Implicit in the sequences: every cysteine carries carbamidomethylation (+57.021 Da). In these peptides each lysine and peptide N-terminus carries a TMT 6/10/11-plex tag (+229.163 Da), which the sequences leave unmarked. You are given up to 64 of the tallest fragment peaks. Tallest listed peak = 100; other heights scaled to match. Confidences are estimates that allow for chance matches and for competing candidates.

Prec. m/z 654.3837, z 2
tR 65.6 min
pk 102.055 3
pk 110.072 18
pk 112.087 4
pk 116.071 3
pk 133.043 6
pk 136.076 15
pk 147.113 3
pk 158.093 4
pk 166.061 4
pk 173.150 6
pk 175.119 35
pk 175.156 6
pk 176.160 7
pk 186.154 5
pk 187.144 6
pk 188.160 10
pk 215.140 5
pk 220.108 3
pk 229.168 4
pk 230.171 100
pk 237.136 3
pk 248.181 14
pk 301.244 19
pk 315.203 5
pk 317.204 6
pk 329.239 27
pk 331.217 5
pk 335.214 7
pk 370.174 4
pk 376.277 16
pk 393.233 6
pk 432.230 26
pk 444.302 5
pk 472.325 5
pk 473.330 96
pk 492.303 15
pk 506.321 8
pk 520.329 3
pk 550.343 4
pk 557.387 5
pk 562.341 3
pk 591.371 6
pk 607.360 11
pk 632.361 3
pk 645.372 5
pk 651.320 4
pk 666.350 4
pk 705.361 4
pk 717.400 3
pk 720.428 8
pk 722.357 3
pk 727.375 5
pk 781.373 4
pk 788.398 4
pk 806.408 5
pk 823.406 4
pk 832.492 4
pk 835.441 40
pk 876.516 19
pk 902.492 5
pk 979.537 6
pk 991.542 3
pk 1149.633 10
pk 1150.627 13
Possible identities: {"VYVEDPK": 0.95}
Theoretical neutral mass: 1306.7538 Da
Backbone bonds with an ion: 5 of 6
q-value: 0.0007
Source protein: Alpha-2-macroglobulin (A2M, Q7SIH1)
Residues: 165-171
Cleavage: one end was not made by the enzyme
Fragment assignments: {"cleaved tag": 230.17, "y2": 473.33, "b5": 835.44, "b1": 329.24, "a1": 301.24, "y1": 376.28, "b2": 492.30, "imm. Y": 136.08, "b3": 591.37, "y6": 979.54, "imm. E": 102.06, "y4": 717.40}

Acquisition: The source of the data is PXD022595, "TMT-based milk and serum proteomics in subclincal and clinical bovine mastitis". Taxonomy: Bos taurus. Recorded for this sample: material: serum. The proteins underwent trypsin digestion. Spectra from Q Exactive.